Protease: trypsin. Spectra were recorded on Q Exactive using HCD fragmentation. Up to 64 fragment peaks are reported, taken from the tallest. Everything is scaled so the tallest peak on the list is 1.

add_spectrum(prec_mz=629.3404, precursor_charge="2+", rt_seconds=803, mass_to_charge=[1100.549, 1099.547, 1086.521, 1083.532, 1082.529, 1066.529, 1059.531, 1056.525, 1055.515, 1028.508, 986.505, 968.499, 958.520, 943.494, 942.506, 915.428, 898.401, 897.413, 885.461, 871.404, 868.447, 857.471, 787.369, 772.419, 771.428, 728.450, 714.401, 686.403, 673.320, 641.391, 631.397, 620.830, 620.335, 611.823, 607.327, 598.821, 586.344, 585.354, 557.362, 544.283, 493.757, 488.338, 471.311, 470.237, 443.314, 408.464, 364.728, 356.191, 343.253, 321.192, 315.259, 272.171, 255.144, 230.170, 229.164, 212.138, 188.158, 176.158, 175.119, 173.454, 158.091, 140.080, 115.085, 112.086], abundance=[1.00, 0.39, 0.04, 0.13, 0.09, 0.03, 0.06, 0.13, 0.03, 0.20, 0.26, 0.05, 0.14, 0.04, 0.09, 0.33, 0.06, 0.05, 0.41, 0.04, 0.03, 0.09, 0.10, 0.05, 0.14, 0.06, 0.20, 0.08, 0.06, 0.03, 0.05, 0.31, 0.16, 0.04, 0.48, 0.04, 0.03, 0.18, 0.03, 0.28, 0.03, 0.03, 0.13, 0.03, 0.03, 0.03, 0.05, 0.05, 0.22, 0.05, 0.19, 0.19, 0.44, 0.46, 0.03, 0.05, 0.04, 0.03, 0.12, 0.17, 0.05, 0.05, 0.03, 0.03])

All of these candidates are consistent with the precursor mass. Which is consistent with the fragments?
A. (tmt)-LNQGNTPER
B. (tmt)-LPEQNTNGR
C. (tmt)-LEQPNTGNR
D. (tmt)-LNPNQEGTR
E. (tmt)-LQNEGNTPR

Candidate E: (tmt)-LQNEGNTPR. How many b and y ions does each candidate match? 6 for A, 3 for B, 3 for C, 3 for D and 13 for E.

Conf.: confident
Ions assigned: [(112.086, "Imm-R-NH3"), (158.091, "y1-NH3"), (175.119, "y1"), (230.170, "whole tag"), (255.144, "y2-NH3"), (272.171, "y2"), (315.259, "a1"), (343.253, "b1"), (356.191, "y3-NH3"), (443.314, "a2"), (470.237, "y4-NH3"), (471.311, "b2"), (544.283, "y5"), (557.362, "a3"), (585.354, "b3"), (620.335, "prec-H2O++"), (620.830, "prec-NH3++"), (673.320, "y6"), (686.403, "a4"), (714.401, "b4"), (771.428, "b5"), (787.369, "y7"), (857.471, "a6"), (868.447, "b6-NH3"), (885.461, "b6"), (897.413, "y8-H2O"), (898.401, "y8-NH3"), (915.428, "y8"), (958.520, "a7"), (968.499, "b7-H2O"), (986.505, "b7"), (1066.529, "b8-NH3")]